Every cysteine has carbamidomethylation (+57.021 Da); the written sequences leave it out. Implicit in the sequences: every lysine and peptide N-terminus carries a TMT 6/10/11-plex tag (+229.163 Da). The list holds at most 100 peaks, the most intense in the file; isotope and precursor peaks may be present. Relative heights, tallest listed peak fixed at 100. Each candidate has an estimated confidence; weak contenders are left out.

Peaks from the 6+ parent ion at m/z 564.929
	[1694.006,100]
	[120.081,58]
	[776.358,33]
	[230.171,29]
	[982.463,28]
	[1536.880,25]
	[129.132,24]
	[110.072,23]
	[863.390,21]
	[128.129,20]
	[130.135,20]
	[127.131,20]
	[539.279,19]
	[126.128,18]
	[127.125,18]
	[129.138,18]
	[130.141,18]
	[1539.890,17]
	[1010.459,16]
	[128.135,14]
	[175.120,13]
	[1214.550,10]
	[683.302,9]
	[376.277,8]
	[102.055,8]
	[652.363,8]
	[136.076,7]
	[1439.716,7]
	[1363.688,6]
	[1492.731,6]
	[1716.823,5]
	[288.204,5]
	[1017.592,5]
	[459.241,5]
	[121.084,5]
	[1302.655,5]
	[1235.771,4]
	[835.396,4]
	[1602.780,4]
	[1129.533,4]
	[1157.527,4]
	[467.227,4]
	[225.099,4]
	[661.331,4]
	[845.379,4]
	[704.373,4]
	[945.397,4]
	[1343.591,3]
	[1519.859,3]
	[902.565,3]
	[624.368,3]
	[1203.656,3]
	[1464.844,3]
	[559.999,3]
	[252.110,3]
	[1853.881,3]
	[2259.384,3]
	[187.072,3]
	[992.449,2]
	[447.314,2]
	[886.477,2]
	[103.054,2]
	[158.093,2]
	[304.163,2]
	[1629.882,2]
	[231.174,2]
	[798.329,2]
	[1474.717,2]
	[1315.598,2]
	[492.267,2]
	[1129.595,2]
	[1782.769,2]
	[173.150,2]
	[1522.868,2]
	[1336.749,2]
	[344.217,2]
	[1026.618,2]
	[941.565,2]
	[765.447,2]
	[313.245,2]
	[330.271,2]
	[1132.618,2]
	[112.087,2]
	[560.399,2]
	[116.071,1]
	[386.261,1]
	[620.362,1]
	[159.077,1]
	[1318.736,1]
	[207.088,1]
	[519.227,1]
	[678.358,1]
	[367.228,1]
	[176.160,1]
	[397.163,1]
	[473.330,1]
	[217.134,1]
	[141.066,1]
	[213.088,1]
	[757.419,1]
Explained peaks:
imm F 120.081
b4 776.358
whole tag 230.171
a6 982.463
reporter ion 129.132
imm H 110.072
b5 863.390
reporter ion 128.129
reporter ion 130.135
reporter ion 127.131
reporter ion 126.128
reporter ion 127.125
reporter ion 129.138
reporter ion 130.141
b6 1010.459
reporter ion 128.135
y1 175.120
b8 1214.550
y5 683.302
imm E 102.055
imm Y 136.076
y9 1439.716
y11 1716.823
imm F iso1 121.084
y8 1302.655
a5 835.396
y10 1602.780
a7 1129.533
b7 1157.527
y3 467.227
b3 661.331
b5-H2O 845.379
y7 945.397
b9 1343.591
y12 1853.881
b6-H2O 992.449
y1-NH3 158.093
y2 304.163
whole tag iso1 231.174
y6 798.329
a9 1315.598
b13 1782.769
imm R-NH3 112.087
KFD internal 620.362
HKFD internal 757.419
Interpretation: CRDDSFFGETSHNYHKFDSEYER
Confidence: 99%
PTMs: only the fixed ones
Theoretical neutral mass: 3383.5307 Da
Intensity explained: 63%
Bond coverage: 18 of 22
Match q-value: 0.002
Protein match: Matrin-3 (MATR3, P43243)
Location: 230-252
Neutral mass: 3383.530 Da
Residues the ladder does not order: C1-D3, T10-S11, S19-E20

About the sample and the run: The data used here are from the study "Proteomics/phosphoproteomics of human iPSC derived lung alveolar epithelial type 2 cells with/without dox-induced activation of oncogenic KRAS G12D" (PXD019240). In terms of species, the sample is from Homo sapiens. Sample details: strain: iPSC line with NKX2-1 GFP and SFTPC tdTomato reporters; material: iPSC-derived alveolar epithelial type 2 cells; genotype: doxycycline-inducible KRAS G12D in AAVS1; extract: whole proteome; tmt mix: doxycycline vs vehicle. Protein digestion was performed with trypsin. The instrument in this experiment was Q Exactive HF-X. Note that fragments of known charge are reported as if singly charged.